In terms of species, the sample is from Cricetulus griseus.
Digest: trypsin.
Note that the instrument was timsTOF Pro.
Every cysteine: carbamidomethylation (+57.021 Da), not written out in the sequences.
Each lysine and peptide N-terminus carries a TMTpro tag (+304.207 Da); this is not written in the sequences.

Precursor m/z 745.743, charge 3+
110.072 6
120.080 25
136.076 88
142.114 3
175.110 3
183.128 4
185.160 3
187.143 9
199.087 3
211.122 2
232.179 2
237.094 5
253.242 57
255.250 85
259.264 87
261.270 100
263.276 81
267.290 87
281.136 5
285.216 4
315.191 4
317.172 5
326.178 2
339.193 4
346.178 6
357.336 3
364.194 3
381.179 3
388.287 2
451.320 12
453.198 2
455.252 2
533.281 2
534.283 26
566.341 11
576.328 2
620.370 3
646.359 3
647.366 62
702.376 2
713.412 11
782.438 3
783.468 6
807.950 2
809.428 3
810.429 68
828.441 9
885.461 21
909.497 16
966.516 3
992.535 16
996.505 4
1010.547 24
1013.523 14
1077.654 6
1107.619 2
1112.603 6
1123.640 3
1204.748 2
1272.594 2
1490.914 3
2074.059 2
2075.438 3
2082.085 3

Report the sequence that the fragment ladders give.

From precursor m/z 745.743 and charge 3+, the neutral mass comes to 2234.207 Da.

Here is the y series, read from the C-terminus and starting from water plus a proton (19.018):
y1 451.320: +432.302 = K(+304.21)
y2 566.341: +115.021 = D
y3 713.412: +147.071 = F
y4 828.441: +115.029 = D
y5 885.461: +57.020 = G
y6 1013.523: +128.062 = Q
Intact peptide (MH+) less the final y ion: 1221.69 = an open gap

Reading from the N-terminal end, the b series starts at a proton (1.007):
b2 534.283: +533.276 = maybe D + N, after taking off the terminal +304.21; order not shown
b3 647.366: +113.083 = L/I
b4 810.429: +163.063 = Y
b5 909.497: +99.068 = V
b6 1010.547: +101.050 = T
b7 1123.640: +113.093 = L/I

Joining the ladders at b 1123.640 and y 1013.523: 99.06 = V

Putting the steps together: {533.276}LYVTLVQGDFDK. This is not a full sequence. L is written for L/I.

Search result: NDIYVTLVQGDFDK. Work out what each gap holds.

533.276 Da is [TMTpro]-ND, whose residues add up to 533.277.
Calculated mass 2234.208 Da; observed 2234.207 Da.

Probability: 99%
Explained peaks:
| m/z | ion |
|---|---|
| 120.080 | F immonium |
| 136.076 | Y immonium |
| 451.320 | y1 |
| 534.283 | b2 |
| 566.341 | y2 |
| 647.366 | b3 |
| 713.412 | y3 |
| 782.438 | a4 |
| 810.429 | b4 |
| 828.441 | y4 |
| 885.461 | y5 |
| 909.497 | b5 |
| 992.535 | b6-H2O |
| 1010.547 | b6 |
| 1013.523 | y6 |
| 1123.640 | b7 |